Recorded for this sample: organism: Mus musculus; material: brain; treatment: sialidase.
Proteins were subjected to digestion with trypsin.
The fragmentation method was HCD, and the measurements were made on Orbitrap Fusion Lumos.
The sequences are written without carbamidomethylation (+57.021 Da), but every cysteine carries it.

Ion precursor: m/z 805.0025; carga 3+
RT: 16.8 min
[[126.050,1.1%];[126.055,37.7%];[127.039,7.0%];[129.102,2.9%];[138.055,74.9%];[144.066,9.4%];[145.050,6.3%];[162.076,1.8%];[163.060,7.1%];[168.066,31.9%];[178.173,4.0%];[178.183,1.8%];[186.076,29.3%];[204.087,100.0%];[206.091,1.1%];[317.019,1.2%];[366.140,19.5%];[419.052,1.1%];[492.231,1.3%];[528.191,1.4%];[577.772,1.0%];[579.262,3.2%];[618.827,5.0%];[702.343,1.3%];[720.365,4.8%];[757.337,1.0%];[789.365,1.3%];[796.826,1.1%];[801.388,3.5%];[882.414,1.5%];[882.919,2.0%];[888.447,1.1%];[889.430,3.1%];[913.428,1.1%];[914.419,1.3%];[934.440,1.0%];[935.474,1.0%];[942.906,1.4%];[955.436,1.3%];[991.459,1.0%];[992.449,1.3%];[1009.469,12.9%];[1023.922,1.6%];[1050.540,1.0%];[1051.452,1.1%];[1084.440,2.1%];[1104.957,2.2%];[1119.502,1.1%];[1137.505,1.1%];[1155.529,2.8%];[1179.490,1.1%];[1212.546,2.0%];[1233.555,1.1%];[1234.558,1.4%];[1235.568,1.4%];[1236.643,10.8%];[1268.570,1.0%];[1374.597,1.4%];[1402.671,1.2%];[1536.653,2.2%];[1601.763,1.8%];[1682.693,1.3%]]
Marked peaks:
492.231,y4
579.262,y5 +S
129.102,y1-H2O
138.055,ox HexNAc fragment
144.066,ox HexNAc fragment
168.066,ox HexNAc-2H2O
186.076,ox HexNAc-H2O
204.087,ox HexNAc
366.140,ox HexHexNAc
528.191,ox Hex2HexNAc
1009.469,Y1
1155.529,Y1+Fuc
1212.546,Y2
1374.597,Y3
1536.653,Y4
Candidate peptides: {"NISSEEK with an N-glycan of about 1607 Da, composition not settled": "90%"}
Measured neutral mass: 2411.986 Da